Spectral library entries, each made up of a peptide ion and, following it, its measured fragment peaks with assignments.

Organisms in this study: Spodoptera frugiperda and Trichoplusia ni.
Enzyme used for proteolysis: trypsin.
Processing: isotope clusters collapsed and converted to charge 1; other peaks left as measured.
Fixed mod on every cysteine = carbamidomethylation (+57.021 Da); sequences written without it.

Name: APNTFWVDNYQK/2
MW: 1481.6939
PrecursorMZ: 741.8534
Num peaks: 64
120.081 5 imm F
126.055 44
129.102 14 y1-H2O
130.087 5 y1-NH3
136.075 13 imm Y
138.055 5
141.102 25 a2
147.113 17 y1
168.066 4
169.098 15 b2
200.139 45
204.087 28
212.104 23 internal-PN
228.135 18
257.162 5 y2-H2O
258.145 11 y2-NH3
260.198 5
275.172 11 y2
281.052 4
283.141 4 b3
295.139 20 internal-PNT-H2O
299.062 33
313.151 23 internal-PNT
334.156 5 internal-FW
341.221 12
359.029 17
366.179 13 b4-H2O
384.188 11 b4
432.225 4
438.237 8 y3
503.259 8 a5
513.241 8 b5-H2O
531.252 5 b5
552.279 26 y4
618.304 4
623.337 5
650.296 5
667.307 37 y5
678.293 5
679.285 4
689.344 4 a6
697.337 5 y11-H2O^2+
697.828 5 y11-NH3^2+
717.340 4 b6
766.374 50 y6
825.419 10
938.470 7
939.462 12
952.452 100 y7
1051.539 5
1052.555 10
1053.543 5
1099.519 51 y8
1120.570 4
1135.571 4
1141.551 5
1200.569 20 y9
1255.603 6
1262.656 8
1279.677 37
1280.664 16
1314.600 33 y10
1316.625 5
1411.676 13 y11
Confidence: 0.99

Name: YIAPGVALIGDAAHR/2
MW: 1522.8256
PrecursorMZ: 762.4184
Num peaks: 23
136.075 1 imm Y
155.081 1
178.236 1
249.160 4 a2
254.150 2 internal-PGV
277.155 4 b2
297.192 1
325.187 3 internal-APGV
348.190 1 b3
438.271 2 internal-PGVAL
454.251 3 y4
470.240 2
571.290 1
626.301 7 y6
717.393 100
731.407 1
739.389 7 y7
852.470 5 y8
923.503 9 y9
1079.604 2 y11
1176.649 20 y12
1247.686 4 y13
1247.696 2
Confidence: 0.99

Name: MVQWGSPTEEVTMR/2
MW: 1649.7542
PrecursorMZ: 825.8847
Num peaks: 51
120.080 2
129.102 2
130.065 1
144.282 1
144.859 1
158.099 2
159.092 2 imm W
175.119 5 y1
178.890 1
201.124 1 internal-VT
203.121 22 a2
228.134 5 internal-VQ
231.116 11 b2
242.093 2
244.167 11
248.142 2
270.124 3
287.150 3 internal-QW-CO
297.135 2
298.118 3
306.158 3 y2
315.146 3 internal-QW
348.769 2
359.174 22 b3
400.528 2
407.208 3 y3
457.194 5 internal-PTEE
506.275 6 y4
568.906 2
601.331 2
635.316 6 y5
693.326 2
762.900 2
763.382 5
764.360 2 y6
793.400 2
793.921 2
797.457 3
865.410 5 y7
927.998 2
962.263 3
962.462 76 y8
1049.493 27 y9
1088.501 3 y10-H2O
1106.516 100 y10
1275.591 2
1292.592 86 y11
1402.646 23 y12-H2O
1403.620 9 y12-NH3
1404.643 2
1420.647 15 y12
Confidence: 0.99